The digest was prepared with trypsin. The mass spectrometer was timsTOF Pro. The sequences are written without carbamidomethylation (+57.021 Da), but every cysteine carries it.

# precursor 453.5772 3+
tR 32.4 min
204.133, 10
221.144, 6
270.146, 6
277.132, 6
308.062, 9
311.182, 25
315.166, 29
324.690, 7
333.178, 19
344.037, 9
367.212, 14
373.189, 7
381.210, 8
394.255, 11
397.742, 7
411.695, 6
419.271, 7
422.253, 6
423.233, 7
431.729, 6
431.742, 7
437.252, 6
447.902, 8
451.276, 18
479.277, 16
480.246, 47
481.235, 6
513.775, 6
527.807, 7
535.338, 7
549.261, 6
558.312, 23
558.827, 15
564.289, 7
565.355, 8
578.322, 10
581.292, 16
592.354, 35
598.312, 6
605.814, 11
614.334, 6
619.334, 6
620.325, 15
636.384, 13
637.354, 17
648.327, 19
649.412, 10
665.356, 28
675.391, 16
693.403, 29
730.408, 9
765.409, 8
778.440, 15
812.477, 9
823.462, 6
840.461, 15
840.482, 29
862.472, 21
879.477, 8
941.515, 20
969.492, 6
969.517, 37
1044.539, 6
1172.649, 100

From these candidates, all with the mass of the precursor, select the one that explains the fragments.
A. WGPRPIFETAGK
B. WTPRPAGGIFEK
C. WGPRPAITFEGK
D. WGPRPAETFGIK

It's C: WGPRPAITFEGK. For the b and y ions, the match counts are 6 for A, 1 for B, 13 for C and 7 for D.

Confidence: 99%
Fragment annotation:
y11	1172.649
y4	480.246
y3-H2O	315.166
b6	665.356
int. GPR	311.182
y10^2+	558.312
y8	862.472
y3	333.178
b6-NH3	648.327
a6	637.354
y5	581.292
b7	778.440
int. PRPAIT	636.384
y11-NH3^2+	578.322
y2	204.133
b7-NH3^2+	381.210
precursor-NH3^3+	447.902
b8	879.477
y7	765.409
y8^2+	431.742
int. PRPAI	535.338
b8-NH3^2+	431.729
int. PRPA	422.253
b9^2+	513.775